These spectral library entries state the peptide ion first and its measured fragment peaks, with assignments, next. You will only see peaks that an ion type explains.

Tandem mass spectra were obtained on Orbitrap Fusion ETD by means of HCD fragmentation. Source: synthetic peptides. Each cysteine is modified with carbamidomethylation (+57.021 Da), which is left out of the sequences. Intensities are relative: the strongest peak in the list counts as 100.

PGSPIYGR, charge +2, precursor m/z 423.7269
127.087(15%) a2;
136.075(12%) imm Y;
145.061(2%) internal-GS;
155.081(51%) b2;
157.097(3%) internal-SP-CO;
167.080(3%) internal-SP-H2O;
175.118(14%) y1;
183.149(11%) internal-PI-CO;
185.091(2%) internal-SP;
211.142(6%) internal-PI;
214.118(3%) a3;
215.116(2%) y2-NH3;
232.140(7%) y2;
242.113(35%) b3;
303.174(32%) y5++;
337.683(26%) y6-H2O++;
346.688(6%) y6++;
366.193(6%) y7-H2O++;
378.178(3%) y3-NH3;
395.203(26%) y3;
414.718(3%) parent-H2O++;
508.288(23%) y4;
588.318(2%) y5-NH3;
605.340(94%) y5;
672.336(2%) b7;
692.370(36%) y6;
731.379(5%) y7-H2O;
749.393(100%) y7
Chance of being right: 99%

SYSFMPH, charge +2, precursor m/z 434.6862
104.053(1%) imm M;
110.071(13%) imm H;
120.081(9%) imm F;
136.076(20%) imm Y;
156.077(18%) y1;
223.107(100%) a2;
235.119(23%) y2-H2O;
251.102(11%) b2;
253.129(68%) y2;
300.631(1%) y5-H2O++;
320.122(3%) b3-H2O;
338.137(1%) b3;
366.153(3%) y3-H2O;
382.165(1%) y6-H2O++;
384.170(9%) y3;
425.680(1%) parent-H2O++;
531.235(3%) y4;
618.268(22%) y5
Chance of being right: 99%